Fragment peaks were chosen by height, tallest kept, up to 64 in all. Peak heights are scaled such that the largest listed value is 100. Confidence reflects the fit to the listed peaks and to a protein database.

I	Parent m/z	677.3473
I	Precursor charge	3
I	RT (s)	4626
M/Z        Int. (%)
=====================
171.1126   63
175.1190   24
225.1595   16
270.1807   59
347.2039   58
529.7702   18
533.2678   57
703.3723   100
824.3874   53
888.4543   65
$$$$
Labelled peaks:
  175.1190 y1
  347.2039 y3
  533.2678 y5
  703.3723 y7
  888.4543 y9
  824.3874 y15^2
  171.1126 b2
  270.1807 b3
Possible sequences:
1) VAVIHDKDTYGQGLADATR (0.90)
Modifications: none
Chemical formula: C87H140N26O30
Theoretical neutral mass: 2029.0229 Da
Error: -1.4 ppm
Matched intensity: 93%
Cleavages seen: 8 of 18
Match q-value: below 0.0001
Protein match: Amino acid binding protein (PA4913, Q9HUQ0)
Protein positions: 168-186
Order taken from the database: V1-A2, H5-Y10, G11-Q12, G13-L14, A15-D16, A17-T18

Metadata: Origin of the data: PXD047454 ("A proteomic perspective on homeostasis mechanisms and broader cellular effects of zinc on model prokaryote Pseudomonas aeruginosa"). Species: Pseudomonas aeruginosa PAO1. Sample details: material: cells; medium: M9 minimal medium; time: 16 h (mid-log phase). The sample was digested using trypsin. Instrument used: Q Exactive.